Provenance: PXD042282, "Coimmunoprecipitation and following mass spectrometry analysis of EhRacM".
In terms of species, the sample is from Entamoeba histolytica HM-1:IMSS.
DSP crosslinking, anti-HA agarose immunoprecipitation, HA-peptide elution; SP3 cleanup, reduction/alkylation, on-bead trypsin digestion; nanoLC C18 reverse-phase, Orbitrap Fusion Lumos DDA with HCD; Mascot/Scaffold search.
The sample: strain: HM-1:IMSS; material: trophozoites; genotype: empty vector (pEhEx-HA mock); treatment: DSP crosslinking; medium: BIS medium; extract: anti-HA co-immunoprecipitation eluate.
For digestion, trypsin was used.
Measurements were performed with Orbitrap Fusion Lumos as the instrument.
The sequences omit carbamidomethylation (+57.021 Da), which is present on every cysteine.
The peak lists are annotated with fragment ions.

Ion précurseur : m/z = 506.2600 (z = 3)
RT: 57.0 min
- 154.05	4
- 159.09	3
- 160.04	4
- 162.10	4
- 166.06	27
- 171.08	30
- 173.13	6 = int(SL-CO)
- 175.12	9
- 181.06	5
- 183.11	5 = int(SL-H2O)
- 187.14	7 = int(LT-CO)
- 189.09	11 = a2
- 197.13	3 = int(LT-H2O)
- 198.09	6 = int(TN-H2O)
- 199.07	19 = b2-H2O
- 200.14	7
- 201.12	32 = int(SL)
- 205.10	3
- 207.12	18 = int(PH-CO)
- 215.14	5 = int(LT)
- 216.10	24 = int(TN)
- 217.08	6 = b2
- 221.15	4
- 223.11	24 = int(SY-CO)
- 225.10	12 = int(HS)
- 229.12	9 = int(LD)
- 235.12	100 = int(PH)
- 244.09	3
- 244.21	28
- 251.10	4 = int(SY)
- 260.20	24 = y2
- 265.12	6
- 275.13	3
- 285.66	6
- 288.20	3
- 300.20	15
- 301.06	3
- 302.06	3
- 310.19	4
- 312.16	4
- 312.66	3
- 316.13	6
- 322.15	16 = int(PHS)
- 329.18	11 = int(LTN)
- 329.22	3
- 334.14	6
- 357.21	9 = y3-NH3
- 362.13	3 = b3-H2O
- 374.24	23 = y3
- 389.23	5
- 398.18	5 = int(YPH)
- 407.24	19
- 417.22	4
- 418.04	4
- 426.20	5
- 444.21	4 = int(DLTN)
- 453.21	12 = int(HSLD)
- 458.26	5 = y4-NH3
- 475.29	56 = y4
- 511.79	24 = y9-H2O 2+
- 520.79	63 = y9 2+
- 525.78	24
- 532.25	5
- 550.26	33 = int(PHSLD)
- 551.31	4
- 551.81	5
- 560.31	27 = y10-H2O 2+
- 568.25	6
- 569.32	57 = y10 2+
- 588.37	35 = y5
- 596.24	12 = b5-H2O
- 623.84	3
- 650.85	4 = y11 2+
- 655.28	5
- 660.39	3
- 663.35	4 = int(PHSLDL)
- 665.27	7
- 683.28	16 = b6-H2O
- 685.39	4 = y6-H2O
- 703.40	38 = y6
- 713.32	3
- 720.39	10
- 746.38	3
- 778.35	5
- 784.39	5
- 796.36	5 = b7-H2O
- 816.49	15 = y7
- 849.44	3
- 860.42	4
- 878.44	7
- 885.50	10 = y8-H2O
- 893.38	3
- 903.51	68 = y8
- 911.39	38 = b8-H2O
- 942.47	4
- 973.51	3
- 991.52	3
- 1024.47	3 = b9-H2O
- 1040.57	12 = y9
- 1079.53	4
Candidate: ESYPHSLDLTNLK
Certainty: secure, 99%
Other candidates: none found
Modified residues: none | Formula: C67H105N17O23 | Explained intensity: 73% | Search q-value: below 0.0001 | Protein: 4-alpha-glucanotransferase (EHI_148560, C4LT26) | Protein positions: 72-84 | Species: Entamoeba histolytica | Precursor neutral mass: 1515.758 Da | Order not fixed by the main ion series: E1-S2, L12-K13